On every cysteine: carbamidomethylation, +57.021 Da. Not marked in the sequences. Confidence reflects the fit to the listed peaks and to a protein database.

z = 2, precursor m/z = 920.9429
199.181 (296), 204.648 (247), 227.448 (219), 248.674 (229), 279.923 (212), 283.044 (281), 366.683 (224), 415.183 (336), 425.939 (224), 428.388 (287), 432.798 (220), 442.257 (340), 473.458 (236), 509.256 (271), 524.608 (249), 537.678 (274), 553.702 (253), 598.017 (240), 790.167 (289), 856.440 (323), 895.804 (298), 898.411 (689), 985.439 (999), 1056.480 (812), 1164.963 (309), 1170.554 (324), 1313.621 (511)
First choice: LLDGEGSLASGTGSSTSSSK
ID confidence: probable
Mods: none | Elemental formula: C73H125N21O34 | Monoisotopic mass: 1839.8698 Da | Precursor error: +0.8 ppm | Backbone bonds with an ion: 5 of 19 | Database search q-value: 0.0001 | Source protein: Keratin 15 (krt94, A0A671TYG0) | Observed mass: 1839.871 Da | Order not shown by the fragments: L1-E5, G6-L8, G11-S15, T16-K20
Labelled peaks:
- 509.256: y5
- 898.411: y10
- 985.439: y11
- 1056.480: y12
- 1313.621: y15
- 856.440: b9
- 199.181: a2
- 415.183: int. LDGE

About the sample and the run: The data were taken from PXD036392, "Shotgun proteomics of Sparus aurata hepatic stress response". Sample source (organism): Sparus aurata. Conditions of this sample: material: liver; trial: overcrowding; time: 54 days. Digestion enzyme: trypsin. The instrument in this experiment was Q Exactive.